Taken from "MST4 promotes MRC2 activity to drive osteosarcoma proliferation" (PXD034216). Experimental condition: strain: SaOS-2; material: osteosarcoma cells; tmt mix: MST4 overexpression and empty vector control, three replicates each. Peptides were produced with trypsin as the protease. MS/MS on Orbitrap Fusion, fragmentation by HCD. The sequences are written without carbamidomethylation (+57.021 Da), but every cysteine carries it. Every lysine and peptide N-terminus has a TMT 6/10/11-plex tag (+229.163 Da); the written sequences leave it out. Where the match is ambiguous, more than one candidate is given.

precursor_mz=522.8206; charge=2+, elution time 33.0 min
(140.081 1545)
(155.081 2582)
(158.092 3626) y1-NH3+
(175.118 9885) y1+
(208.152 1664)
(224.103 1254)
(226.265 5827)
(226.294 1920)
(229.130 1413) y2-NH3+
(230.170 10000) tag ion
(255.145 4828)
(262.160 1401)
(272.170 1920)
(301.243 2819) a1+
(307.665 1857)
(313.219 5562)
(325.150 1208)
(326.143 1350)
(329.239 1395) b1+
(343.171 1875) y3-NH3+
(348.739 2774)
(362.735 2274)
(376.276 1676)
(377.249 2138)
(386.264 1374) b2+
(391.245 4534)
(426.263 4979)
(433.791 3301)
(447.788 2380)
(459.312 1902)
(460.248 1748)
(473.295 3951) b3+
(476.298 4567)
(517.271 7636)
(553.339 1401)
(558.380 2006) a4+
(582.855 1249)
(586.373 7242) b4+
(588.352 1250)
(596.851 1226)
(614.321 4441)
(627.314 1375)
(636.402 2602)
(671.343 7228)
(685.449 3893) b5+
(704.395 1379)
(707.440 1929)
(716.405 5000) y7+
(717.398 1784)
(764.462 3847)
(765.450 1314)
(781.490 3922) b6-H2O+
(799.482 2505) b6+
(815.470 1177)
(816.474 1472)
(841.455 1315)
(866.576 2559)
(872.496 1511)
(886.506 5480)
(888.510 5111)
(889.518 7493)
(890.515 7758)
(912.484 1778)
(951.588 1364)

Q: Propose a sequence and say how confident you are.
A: VGSLVNAR, probability 99%

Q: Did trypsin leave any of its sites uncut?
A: The peptide contains none.

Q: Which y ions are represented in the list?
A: y1 and y7.